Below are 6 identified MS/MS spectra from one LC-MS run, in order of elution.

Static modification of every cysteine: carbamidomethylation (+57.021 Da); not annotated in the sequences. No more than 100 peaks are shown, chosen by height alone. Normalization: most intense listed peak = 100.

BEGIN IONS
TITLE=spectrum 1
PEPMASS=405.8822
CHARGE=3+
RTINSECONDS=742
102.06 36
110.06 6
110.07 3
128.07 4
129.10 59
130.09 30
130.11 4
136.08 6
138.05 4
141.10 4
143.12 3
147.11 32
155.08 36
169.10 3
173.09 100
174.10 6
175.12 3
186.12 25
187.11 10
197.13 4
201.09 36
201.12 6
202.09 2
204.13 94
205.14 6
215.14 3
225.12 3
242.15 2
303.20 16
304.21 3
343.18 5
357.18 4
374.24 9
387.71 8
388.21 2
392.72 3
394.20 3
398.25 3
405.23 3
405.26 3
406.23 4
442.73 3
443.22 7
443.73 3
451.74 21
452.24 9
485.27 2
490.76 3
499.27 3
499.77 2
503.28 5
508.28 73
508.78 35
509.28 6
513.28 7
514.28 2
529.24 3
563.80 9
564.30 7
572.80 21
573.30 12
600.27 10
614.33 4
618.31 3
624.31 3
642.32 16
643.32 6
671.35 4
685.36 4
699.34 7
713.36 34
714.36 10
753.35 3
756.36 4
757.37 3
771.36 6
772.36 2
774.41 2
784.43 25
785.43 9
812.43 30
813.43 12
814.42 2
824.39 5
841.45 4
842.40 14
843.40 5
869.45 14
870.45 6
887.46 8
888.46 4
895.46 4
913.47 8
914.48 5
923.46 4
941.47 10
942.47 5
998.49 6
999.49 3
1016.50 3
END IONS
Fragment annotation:
imm E: 102.06
y1-H2O: 129.10
y1-NH3: 130.09
y1-H2O iso1: 130.11
y1: 147.11
a2: 173.09
a2 iso1: 174.10
y2-H2O: 186.12
y2-NH3: 187.11
b2: 201.09
b2 iso1: 202.09
y2: 204.13
y2 iso1: 205.14
internal LQ: 242.15
y3: 303.20
y3 iso1: 304.21
b6^2: 357.18
y4: 374.24
y7^2: 387.71
y7^2 iso1: 388.21
internal LQR: 398.25
y8-H2O^2: 442.73
y8-NH3^2: 443.22
y8-NH3^2 iso1: 443.73
y8^2: 451.74
y8^2 iso1: 452.24
y5-H2O: 485.27
y9-H2O^2: 499.27
y5: 503.28
y9^2: 508.28
y9^2 iso1: 508.78
y9^2 iso2: 509.28
internal LQRD: 513.28
internal LQRD iso1: 514.28
internal QRDE: 529.24
y10-H2O^2: 563.80
y10-H2O^2 iso1: 564.30
y10^2: 572.80
y10^2 iso1: 573.30
y6: 618.31
a6: 685.36
b6: 713.36
b6 iso1: 714.36
y7: 774.41
b7-H2O: 824.39
b7: 842.40
b7 iso1: 843.40
Sequence: AELQRDEAVGK
Estimated probability: 99%

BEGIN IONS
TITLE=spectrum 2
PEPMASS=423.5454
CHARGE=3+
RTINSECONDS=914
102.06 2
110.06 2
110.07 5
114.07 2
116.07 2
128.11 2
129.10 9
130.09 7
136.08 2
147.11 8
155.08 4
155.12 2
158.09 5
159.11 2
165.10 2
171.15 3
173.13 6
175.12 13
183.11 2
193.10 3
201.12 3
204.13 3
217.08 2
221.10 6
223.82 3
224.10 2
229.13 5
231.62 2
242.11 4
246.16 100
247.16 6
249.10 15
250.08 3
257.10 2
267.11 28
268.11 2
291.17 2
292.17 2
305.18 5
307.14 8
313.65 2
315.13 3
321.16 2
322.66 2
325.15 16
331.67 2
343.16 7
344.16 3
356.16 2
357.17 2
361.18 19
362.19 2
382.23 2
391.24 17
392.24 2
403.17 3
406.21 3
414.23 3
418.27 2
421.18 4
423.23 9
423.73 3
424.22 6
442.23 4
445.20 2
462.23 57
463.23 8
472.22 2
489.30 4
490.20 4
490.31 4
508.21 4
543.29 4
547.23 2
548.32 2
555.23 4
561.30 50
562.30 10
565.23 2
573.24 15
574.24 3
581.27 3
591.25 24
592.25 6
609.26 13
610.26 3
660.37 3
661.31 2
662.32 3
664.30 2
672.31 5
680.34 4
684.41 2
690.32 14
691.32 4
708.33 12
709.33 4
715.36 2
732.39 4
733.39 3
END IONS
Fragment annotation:
a1: 102.06
imm H: 110.07
internal PG: 155.08
y1-NH3: 158.09
internal TV-CO: 173.13
y1: 175.12
internal TV-H2O: 183.11
internal TV: 201.12
internal TD: 217.08
internal PGS-H2O: 224.10
y2-NH3: 229.13
y4^2: 231.62
internal PGS: 242.11
y2: 246.16
y2 iso1: 247.16
b2-H2O: 249.10
b2: 267.11
b2 iso1: 268.11
internal PGST: 343.16
y3-NH3: 344.16
y3: 361.18
y3 iso1: 362.19
b4-H2O: 403.17
b4: 421.18
internal PGSTV: 442.23
y4-NH3: 445.20
y4: 462.23
y4 iso1: 463.23
b5-H2O: 490.20
b5: 508.21
y5-H2O: 543.29
y5: 561.30
y5 iso1: 562.30
a6: 581.27
b6-H2O: 591.25
b6-H2O iso1: 592.25
b6: 609.26
b6 iso1: 610.26
y6: 660.37
a7: 680.34
b7-H2O: 690.32
b7-H2O iso1: 691.32
b7: 708.33
b7 iso1: 709.33
Sequence: EHPGSTVVTDAR
Estimated probability: 99%

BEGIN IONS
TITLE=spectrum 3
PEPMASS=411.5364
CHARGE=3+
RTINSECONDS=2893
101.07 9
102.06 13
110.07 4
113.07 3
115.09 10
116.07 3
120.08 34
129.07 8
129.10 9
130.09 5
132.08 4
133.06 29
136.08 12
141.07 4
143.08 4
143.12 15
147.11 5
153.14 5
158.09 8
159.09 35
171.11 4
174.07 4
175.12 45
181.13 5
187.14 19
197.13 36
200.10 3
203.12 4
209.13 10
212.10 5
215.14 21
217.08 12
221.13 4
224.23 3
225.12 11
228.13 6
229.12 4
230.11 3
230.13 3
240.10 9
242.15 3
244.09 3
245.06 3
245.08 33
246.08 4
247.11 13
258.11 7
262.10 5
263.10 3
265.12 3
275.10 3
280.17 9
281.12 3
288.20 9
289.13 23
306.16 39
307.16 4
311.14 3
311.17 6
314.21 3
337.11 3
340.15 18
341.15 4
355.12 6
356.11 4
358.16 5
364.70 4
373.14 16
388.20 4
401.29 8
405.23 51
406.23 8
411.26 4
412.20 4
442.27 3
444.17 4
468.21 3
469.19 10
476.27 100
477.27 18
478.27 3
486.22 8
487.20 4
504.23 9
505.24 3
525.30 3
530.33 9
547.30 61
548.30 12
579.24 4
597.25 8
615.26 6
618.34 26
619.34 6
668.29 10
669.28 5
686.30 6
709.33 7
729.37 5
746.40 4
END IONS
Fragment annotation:
imm Q: 101.07
a1: 102.06
internal AA-CO: 115.09
internal AA: 143.08
internal AV-CO: 143.12
y1-NH3: 158.09
internal AV: 171.11
y1: 175.12
internal QA: 200.10
a2: 215.14
internal DE-CO: 217.08
b2-H2O: 225.12
internal LD: 229.12
internal EQ-CO: 230.11
internal EQ-H2O: 240.10
internal AAV: 242.15
internal DE: 245.08
internal DE iso1: 246.08
internal EQ: 258.11
y2-NH3: 289.13
y2: 306.16
y2 iso1: 307.16
b3-H2O: 340.15
b3-H2O iso1: 341.15
internal DEQ-H2O: 355.12
b3: 358.16
internal DEQ: 373.14
y3-NH3: 388.20
y3: 405.23
y3 iso1: 406.23
internal DEQA: 444.17
b4-H2O: 469.19
y4: 476.27
y4 iso1: 477.27
y4 iso2: 478.27
internal LDEQ: 486.22
b4: 487.20
y5: 547.30
y5 iso1: 548.30
b5-H2O: 597.25
b5: 615.26
y6: 618.34
y6 iso1: 619.34
b6-H2O: 668.29
b6: 686.30
y7-NH3: 729.37
y7: 746.40
Sequence: ELDEQAAAVMR
Estimated probability: 99%

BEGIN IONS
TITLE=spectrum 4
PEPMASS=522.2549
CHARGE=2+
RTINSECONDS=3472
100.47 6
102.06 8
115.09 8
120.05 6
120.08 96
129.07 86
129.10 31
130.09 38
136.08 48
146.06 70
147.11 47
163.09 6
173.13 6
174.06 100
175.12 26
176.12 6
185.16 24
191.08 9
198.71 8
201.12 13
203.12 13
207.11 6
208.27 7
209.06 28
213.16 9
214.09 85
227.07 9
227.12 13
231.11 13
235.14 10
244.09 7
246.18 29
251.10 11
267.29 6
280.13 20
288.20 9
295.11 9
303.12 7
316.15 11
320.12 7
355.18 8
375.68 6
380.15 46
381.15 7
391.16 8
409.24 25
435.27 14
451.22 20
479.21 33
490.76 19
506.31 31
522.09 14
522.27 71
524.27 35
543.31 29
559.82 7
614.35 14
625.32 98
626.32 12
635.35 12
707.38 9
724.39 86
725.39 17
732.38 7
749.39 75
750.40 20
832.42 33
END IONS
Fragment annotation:
imm E: 102.06
imm F: 120.08
y1: 175.12
y1 iso1: 176.12
b2-CH4SO: 231.11
y2: 288.20
b2: 295.11
y3: 435.27
y4: 506.31
y5: 635.35
y6: 749.39
y6 iso1: 750.40
Sequence: FM[Oxidation]NEAFLR
Estimated probability: 99%

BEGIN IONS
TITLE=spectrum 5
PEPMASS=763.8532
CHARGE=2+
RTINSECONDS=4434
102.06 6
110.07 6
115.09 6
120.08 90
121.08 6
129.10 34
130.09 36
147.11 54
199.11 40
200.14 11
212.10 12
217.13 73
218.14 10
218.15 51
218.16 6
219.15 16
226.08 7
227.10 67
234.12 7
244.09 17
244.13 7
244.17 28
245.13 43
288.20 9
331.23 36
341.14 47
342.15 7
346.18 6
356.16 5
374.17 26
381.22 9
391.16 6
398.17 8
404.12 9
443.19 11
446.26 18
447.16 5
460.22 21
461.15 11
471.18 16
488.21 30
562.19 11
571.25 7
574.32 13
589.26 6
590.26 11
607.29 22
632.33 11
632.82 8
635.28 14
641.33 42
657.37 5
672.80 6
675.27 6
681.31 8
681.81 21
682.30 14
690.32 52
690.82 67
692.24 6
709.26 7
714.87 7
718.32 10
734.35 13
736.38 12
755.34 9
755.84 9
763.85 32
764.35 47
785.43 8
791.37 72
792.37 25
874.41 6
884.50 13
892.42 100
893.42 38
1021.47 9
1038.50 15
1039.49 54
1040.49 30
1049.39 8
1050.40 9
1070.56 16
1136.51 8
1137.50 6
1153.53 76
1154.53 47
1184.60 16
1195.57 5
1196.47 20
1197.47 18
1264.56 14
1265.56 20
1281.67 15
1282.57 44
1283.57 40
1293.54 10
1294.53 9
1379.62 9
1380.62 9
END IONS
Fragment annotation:
imm E: 102.06
imm F: 120.08
imm F iso1: 121.08
y1-H2O: 129.10
y1-NH3: 130.09
y1: 147.11
internal PE-CO: 199.11
y2-H2O: 200.14
a2: 217.13
a2 iso1: 218.14
y2: 218.15
internal EN-H2O: 226.08
internal PE: 227.10
internal EN: 244.09
b2: 245.13
y3: 331.23
internal PEN: 341.14
internal PEN iso1: 342.15
a3: 346.18
b3-H2O: 356.16
b3: 374.17
internal ENF: 391.16
internal CQD: 404.12
y4: 446.26
internal TGCQ: 447.16
a4: 460.22
internal GCQD: 461.15
b4-NH3: 471.18
b4: 488.21
y5: 574.32
internal PENFT: 589.26
a5: 607.29
b5: 635.28
y12-H2O^2: 681.31
y12-NH3^2: 681.81
y12-NH3^2 iso1: 682.30
y12^2: 690.32
y12^2 iso1: 690.82
b6-H2O: 718.32
y6: 734.35
prec-NH3^2: 755.34
prec-NH3^2 iso1: 755.84
prec^2: 763.85
prec^2 iso1: 764.35
y7: 791.37
y7 iso1: 792.37
y8-H2O: 874.41
y8: 892.42
y8 iso1: 893.42
y9-H2O: 1021.47
y9: 1039.49
y9 iso1: 1040.49
y10-NH3: 1136.51
y10: 1153.53
y10 iso1: 1154.53
b10: 1196.47
b10 iso1: 1197.47
y11-H2O: 1264.56
y11-H2O iso1: 1265.56
y11: 1282.57
y11 iso1: 1283.57
y12: 1379.62
y12 iso1: 1380.62
Sequence: FPENFTGCQDLAK
Estimated probability: 99%
Probably co-isolated: VFPNGEVQYLHPK/2 at m/z 764.41, with y2 244.17, y3 381.22, y5 657.37, y6 785.43, y7 884.50, y9 1070.56, y10 1184.60

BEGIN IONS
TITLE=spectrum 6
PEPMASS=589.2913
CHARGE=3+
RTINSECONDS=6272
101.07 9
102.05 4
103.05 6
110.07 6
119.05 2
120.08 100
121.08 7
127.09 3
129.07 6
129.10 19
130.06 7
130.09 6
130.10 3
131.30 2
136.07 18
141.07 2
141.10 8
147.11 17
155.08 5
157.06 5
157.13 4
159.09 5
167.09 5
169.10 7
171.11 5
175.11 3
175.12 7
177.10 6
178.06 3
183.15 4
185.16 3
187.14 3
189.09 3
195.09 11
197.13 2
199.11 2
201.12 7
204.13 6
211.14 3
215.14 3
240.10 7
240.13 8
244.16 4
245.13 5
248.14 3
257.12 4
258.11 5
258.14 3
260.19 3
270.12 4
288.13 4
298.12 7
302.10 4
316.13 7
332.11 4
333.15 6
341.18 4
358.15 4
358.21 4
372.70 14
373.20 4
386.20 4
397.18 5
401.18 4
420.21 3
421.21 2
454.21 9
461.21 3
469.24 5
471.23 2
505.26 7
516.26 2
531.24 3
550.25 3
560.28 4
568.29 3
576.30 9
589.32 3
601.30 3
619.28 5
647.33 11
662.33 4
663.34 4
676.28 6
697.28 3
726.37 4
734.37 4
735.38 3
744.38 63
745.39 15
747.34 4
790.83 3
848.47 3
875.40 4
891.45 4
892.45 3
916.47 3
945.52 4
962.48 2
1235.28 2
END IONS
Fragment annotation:
imm Q: 101.07
a1: 102.05
imm F: 120.08
imm F iso1: 121.08
y1-H2O: 129.10
y1-NH3: 130.09
y1-H2O iso1: 130.10
internal PA-CO: 141.10
y1: 147.11
imm W: 159.09
internal PA: 169.10
internal QE-H2O: 240.10
internal PAA: 240.13
internal FP: 245.13
internal QQ: 257.12
internal QE: 258.11
y2-H2O: 258.14
a2: 288.13
b2-H2O: 298.12
b2: 316.13
internal GFQ: 333.15
internal PAAT: 341.18
y7^2: 372.70
y7^2 iso1: 373.20
y3-H2O: 386.20
b3-H2O: 397.18
b4-H2O: 454.21
internal GFQQ: 461.21
internal PAATQ: 469.24
y4: 505.26
y5: 576.30
b5: 619.28
y6: 647.33
y7-H2O: 726.37
y7: 744.38
y7 iso1: 745.39
b6: 747.34
b7: 875.40
y8: 891.45
y8 iso1: 892.45
Sequence: EWVGFQQFPAATQEK
Estimated probability: 99%

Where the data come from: The study asks how loss of mitochondrial tRNA and ribosomal protein genes has reshaped the mitochondrial translation machinery, by comparing proteomes of purified mitochondria, purified chloroplasts and total leaf tissue across flowering plants with different mitochondrial gene content. Two biological replicates were taken per species and sample type. This subset holds the Arabidopsis thaliana purified chloroplast replicates. Recorded for this sample: organism: Arabidopsis thaliana; strain: Col-0; material: purified chloroplasts from rosette leaves; time: about 9 weeks after sowing; medium: potting mix, short day (10 h light); extract: PreOmics iST lysis, S-trap tryptic digest. Digested with trypsin. The instrument in this experiment was Q Exactive HF; ions were fragmented by HCD.